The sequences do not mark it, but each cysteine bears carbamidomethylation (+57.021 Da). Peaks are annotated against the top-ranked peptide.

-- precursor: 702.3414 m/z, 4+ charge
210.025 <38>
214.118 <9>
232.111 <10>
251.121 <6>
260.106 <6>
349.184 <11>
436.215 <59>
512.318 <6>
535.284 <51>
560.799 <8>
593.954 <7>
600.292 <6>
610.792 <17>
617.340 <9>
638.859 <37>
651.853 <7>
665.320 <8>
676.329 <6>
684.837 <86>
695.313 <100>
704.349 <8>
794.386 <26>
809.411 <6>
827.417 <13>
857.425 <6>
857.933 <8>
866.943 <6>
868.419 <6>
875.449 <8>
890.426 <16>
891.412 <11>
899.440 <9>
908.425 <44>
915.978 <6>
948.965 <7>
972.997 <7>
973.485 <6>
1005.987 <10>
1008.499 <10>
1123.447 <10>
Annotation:
y3+	349.184
y4+	436.215
y5+	535.284
y6+	695.313
y7+	794.386
y8+	908.425
b4+	512.318
b7-H2O+	809.411
b11-H2O++	684.837
int(VN)	214.118
int(VC-CO)	232.111
int(VC)	260.106
Possible sequences:
#1 RLLEGEEQ[Deamidated]R[Deamidated]LCEGVGAVNVCVSSSR, probability 85%
#2 something else, probability 15%
Modifications: deamidation on Q8 and citrullination on R9
Molecular formula: C113H192N36O43S2
Calculated monoisotopic mass: 2805.3385 Da
Mass error: -0.7 ppm
Intensity explained: 58%
Bond coverage: 7 of 24
Observed mass: 2805.336 Da
Stretches of unproven order: R1-E4, G5-V17, S23-R25

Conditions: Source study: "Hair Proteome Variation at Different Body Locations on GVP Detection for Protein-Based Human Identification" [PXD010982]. Sample origin: Homo sapiens. Sample conditions: material: hair. Enzymatic digestion was performed using trypsin. Run on Q Exactive, fragmented with HCD.